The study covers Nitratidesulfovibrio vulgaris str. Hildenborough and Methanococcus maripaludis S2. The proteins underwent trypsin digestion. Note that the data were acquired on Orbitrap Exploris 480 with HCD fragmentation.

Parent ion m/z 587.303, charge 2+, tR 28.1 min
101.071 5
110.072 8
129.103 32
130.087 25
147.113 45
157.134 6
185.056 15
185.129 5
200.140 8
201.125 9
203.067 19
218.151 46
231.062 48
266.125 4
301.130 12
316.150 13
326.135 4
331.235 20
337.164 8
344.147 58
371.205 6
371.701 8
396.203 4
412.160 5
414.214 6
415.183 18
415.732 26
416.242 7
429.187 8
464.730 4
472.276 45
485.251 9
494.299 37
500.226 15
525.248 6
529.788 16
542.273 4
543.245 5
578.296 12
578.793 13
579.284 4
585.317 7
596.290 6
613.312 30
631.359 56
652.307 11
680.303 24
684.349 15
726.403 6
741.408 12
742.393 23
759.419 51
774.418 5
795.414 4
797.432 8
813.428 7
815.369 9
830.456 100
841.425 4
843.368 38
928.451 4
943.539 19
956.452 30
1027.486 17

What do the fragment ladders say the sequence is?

The precursor ion (m/z 587.303, charge 2+) has a neutral mass of 1172.591 Da.

y ions: C-terminus first, starting mass water plus a proton (19.018):
y1 147.113: +128.095 = K
y2 218.151: +71.038 = A
y3 331.235: +113.084 = L/I
y4 494.299: +163.064 = Y
y5 631.359: +137.060 = H
y6 759.419: +128.060 = Q
y7 830.456: +71.037 = A
y8 943.539: +113.083 = L/I
How far from the last y ion to MH+? 230.06 = a gap consistent with D + D

b series from the N-terminal end, starting value H+ (1.007):
b2 231.062: +230.055 = a gap consistent with D + D
b3 344.147: +113.085 = L/I
b4 415.183: +71.036 = A
b5 543.245: +128.062 = Q
b6 680.303: +137.058 = H
b7 843.368: +163.065 = Y
b8 956.452: +113.084 = L/I
b9 1027.486: +71.034 = A
What is left from the last b ion to MH+ less water: 128.10 = K

What the steps support is <230.055>LAQHYLAK; they leave the rest open. L stands for leucine or isoleucine, which have the same mass.

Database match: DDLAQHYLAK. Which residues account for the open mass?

230.055: DD, 230.054 by calculation
Its calculated mass is 1172.583 Da, and the precursor gives 1172.591.

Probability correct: 99%
Annotated peaks:
  830.456 y7
  344.147 b3
  631.359 y5
  759.419 y6
  231.062 b2
  218.151 y2
  472.276 y8^2+
  147.113 y1
  843.368 b7
  494.299 y4
  129.103 y1-18
  956.452 b8
  415.732 y7^2+
  130.087 y1-17
  680.303 b6
  742.393 y6-17
  331.235 y3
  943.539 y8
  203.067 a2
  415.183 b4
  1027.486 b9
  529.788 y9^2+
  500.226 internal AQHY
  316.150 a3
  578.793 parent-17^2+
  578.296 parent-18^2+
  301.130 internal HY
  652.307 a6
  201.125 y2-17
  485.251 internal HYLA
  815.369 a7
  110.072 imm(H)
  200.140 y2-18
  337.164 internal AQH
  371.701 y6-17^2+
  429.187 internal QHY
  813.428 y7-17
  157.134 internal LA-28
  414.214 internal HYL
  543.245 b5
  185.129 internal LA
  101.071 imm(Q)
  542.273 internal QHYL
  266.125 internal QH
  928.451 a8
  326.135 b3-18